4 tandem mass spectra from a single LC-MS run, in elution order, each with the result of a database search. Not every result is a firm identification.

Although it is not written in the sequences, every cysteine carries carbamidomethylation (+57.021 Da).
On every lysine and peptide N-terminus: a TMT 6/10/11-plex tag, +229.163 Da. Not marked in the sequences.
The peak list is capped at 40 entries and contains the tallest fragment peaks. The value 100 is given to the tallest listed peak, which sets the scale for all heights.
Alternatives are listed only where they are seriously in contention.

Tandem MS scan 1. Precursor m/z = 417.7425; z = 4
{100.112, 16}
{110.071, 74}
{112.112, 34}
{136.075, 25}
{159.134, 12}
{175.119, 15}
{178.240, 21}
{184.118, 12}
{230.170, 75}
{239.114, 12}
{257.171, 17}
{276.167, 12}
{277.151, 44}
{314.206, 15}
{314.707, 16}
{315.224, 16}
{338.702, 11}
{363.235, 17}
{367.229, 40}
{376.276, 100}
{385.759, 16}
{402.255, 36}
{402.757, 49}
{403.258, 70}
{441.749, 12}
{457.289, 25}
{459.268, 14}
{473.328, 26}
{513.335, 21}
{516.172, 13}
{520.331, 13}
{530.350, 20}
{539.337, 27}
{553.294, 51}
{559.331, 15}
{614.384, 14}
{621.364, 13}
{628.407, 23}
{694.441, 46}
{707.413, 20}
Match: HADVVTTTTHK
Confidence: 0.99
Close rivals: nothing close
Elemental formula: C67[13C]8H124N18[15N]2O22 | Matched intensity: 42% | Protein: Serine hydroxymethyltransferase (SHMT2, A0ABI7YGU1) | Protein positions: 598-608 | Taxon: Felis catus
Explained peaks:
110.071 imm H
184.118 b1++
230.170 intact tag
257.171 y2++
277.151 b3++
367.229 b1
376.276 y1
459.268 y6++
513.335 y2
553.294 b3
614.384 y3

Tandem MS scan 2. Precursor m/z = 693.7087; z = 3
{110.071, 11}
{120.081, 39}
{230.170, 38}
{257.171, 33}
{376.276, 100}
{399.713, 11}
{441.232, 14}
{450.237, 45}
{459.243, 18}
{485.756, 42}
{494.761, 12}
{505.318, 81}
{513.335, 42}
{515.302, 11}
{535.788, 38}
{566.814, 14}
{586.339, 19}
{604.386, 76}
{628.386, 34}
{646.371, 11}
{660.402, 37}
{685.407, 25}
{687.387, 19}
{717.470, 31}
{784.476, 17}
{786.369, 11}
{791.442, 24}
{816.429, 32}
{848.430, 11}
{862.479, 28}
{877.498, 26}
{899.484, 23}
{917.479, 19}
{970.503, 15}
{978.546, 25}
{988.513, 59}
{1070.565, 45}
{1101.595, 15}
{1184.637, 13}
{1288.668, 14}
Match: RFDEILEVSDGIMVAR
Confidence: 0.75
Close rivals: LGLNGVDNGFAMFHK at M+1 0.10
More than one peptide fits the precursor and some of the fragments.
Explained peaks (first sequence):
120.081 imm F
230.170 intact tag
459.243 y4-NH3
566.814 b7++
646.371 y6
848.430 y8
917.479 b14++
Probably co-isolated: VGEATETALTCLVEK (3+), giving y1 376.276, y2 505.318, b3 515.302, b4 586.339, y3 604.386, b5 687.387, y4 717.470, b6 816.429, y5 877.498, y6 978.546, b8 988.513, b9 1101.595

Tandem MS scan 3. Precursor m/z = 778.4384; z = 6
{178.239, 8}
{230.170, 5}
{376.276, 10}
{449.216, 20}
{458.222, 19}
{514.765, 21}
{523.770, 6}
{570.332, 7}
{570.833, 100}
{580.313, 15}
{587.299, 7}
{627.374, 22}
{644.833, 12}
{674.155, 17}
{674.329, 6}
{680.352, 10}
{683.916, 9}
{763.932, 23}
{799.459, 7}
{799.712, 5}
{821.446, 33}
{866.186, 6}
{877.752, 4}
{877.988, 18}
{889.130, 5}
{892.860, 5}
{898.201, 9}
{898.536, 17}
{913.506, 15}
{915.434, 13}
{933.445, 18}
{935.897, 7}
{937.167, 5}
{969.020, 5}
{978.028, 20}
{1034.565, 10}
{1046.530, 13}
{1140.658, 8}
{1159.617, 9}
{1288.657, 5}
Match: DGNASGTTLLEALDCILPPTRPTDKPLRLPLQDVYK
Confidence: 0.90
Close rivals: nothing close
Elemental formula: C199[13C]12H349N50[15N]3O62S | Matched intensity: 21% | Protein: Elongation factor 1-alpha 1 (EEF1A1, Q66RN5) | Protein positions: 220-255 | Taxon: Felis catus
Explained peaks:
230.170 intact tag
376.276 y1
587.299 b4
674.329 b5
898.201 y19+++
898.536 y19+++ isotope
915.434 b8-H2O
933.445 b8
935.897 y20+++
1046.530 b9
1159.617 b10
1288.657 b11

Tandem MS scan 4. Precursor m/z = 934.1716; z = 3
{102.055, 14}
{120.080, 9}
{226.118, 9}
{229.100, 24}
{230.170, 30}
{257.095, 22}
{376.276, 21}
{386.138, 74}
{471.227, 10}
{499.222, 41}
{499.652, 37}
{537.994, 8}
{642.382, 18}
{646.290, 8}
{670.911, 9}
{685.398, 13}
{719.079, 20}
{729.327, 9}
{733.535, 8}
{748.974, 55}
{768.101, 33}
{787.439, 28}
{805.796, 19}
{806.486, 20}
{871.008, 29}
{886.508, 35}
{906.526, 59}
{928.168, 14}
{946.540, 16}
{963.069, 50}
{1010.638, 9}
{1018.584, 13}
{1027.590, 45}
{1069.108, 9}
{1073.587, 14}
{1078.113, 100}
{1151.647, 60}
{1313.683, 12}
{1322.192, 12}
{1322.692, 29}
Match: ETVVEVPQVTWEDIGGLEDVK
Confidence: 0.60
Close rivals: nothing close
Explained peaks:
102.055 imm E
230.170 intact tag
376.276 y1
787.439 b5
886.508 b6
928.168 precursor-H2O+++
946.540 y7

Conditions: Sample: Felis catus. The study profiles metabolic reprogramming in the kidneys of domestic cats with spontaneous chronic kidney disease, comparing healthy controls, early-stage (IRIS 1/2) and late-stage (IRIS 3/4) CKD. Renal cortex and medulla proteomes were measured with TMT 6-plex multiplexing, with pooled reference channels in every set, alongside serum metabolomics and tissue RNA-seq. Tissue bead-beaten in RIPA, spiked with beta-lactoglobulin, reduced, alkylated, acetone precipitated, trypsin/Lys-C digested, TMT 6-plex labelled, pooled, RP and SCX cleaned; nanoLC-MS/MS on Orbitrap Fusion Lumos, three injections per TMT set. Sample conditions: material: kidney medulla. Peptides were generated by digestion with trypsin. Tandem mass spectra were obtained on Orbitrap Fusion Lumos.